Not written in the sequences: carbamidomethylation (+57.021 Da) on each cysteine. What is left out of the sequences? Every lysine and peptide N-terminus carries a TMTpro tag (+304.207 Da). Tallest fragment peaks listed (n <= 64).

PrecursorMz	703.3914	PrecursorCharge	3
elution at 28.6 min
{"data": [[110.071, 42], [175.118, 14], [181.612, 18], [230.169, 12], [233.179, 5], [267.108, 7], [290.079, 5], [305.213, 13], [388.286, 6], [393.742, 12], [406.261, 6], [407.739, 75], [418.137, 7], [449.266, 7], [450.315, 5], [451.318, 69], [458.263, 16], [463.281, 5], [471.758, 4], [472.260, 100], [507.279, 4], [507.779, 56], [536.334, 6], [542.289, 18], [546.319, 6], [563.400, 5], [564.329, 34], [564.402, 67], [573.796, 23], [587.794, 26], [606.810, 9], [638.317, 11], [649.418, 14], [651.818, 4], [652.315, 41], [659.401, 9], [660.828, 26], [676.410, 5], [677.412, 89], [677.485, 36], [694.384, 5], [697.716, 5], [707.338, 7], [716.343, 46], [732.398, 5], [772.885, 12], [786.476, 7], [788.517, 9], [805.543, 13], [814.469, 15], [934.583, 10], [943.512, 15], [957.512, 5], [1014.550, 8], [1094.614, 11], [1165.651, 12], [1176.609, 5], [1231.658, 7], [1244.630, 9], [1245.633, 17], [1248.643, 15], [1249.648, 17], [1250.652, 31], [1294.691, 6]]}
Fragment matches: y1 +K 451.318; y2 +L 564.402; y3 +L 677.485; y4 +Q 805.543; y5 +E 934.583; y6 +C 1094.614; y7 +A 1165.651; y8 +E 1294.691; b1 +T 406.261; b2 +G 463.281; b3 +T 564.329; b4 +L 677.412; b5 +H 814.469; b5^2+ 407.739; b6 +E 943.512; b6^2+ 472.260; b7 +A 1014.550; b7^2+ 507.779; b8^2+ +C 587.794; b9^2+ +E 652.315; b10^2+ +Q 716.343; b11^2+ +L 772.885; y4-NH3 788.517; b3-H2O 546.319; b4-H2O 659.401; b10-H2O^2+ 707.338; a3 536.334; a4 649.418; a5 786.476; p-NH3^3+ 697.716; int. HE 267.108; int. CE 290.079; int. CEQ 418.137; imm H 110.071; whole tag 305.213
Peptide: TGTLHEACEQLLK
How sure: 99%
PTMs: only the fixed ones; Calculated mass: 2107.1593 Da; Mass error: -3.3 ppm; Explained intensity: 73%; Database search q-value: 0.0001; Protein: Conserved oligomeric Golgi complex subunit 3 (COG3, Q96JB2); Residues: 169-181; Order taken from the database: none

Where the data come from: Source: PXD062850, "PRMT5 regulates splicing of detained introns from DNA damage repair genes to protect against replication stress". Organism: Homo sapiens. Conditions of this sample: material: Merkel cell carcinoma cells. Proteins were subjected to digestion with trypsin. Mass spectrometer: Orbitrap Eclipse. Fragmentation method: HCD.